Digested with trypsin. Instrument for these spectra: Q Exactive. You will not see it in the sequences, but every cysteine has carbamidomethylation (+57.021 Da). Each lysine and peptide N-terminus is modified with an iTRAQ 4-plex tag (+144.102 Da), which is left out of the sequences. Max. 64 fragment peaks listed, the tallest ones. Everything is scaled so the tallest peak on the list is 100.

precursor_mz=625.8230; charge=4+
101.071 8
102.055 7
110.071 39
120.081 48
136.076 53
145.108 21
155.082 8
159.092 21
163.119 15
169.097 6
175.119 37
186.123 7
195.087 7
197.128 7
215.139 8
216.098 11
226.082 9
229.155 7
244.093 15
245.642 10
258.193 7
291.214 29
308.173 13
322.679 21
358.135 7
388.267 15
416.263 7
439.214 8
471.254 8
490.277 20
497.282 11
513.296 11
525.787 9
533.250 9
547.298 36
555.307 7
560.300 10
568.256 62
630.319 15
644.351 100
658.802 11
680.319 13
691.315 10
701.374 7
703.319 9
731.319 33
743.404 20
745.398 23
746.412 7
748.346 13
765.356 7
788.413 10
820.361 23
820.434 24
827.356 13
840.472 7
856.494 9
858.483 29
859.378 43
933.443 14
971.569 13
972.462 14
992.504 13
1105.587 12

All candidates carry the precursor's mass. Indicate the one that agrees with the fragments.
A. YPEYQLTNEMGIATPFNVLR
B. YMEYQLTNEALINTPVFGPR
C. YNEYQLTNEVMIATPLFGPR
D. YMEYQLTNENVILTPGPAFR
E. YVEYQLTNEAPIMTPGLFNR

Option D. b and y ions matched: 2 for A, 7 for B, 4 for C, 15 for D and 2 for E.

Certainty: very high
Interpreted peaks: y1 (175.119), y4 (490.277), y4++ (245.642), y5 (547.298), y6 (644.351), y6++ (322.679), y7 (745.398), y8 (858.483), y9 (971.569), b1 (308.173), b2 (439.214), b3 (568.256), b4 (731.319), b5 (859.378), b6 (972.462), y8-H2O (840.472), a4 (703.319), int. PG (155.082), int. PA (169.097), int. LT-H2O (197.128), int. LT (215.139), int. TN (216.098), int. NE-H2O (226.082), int. NE (244.093), int. NEN (358.135), immonium Q (101.071), immonium E (102.055), immonium F (120.081), immonium Y (136.076), tag ion (145.108)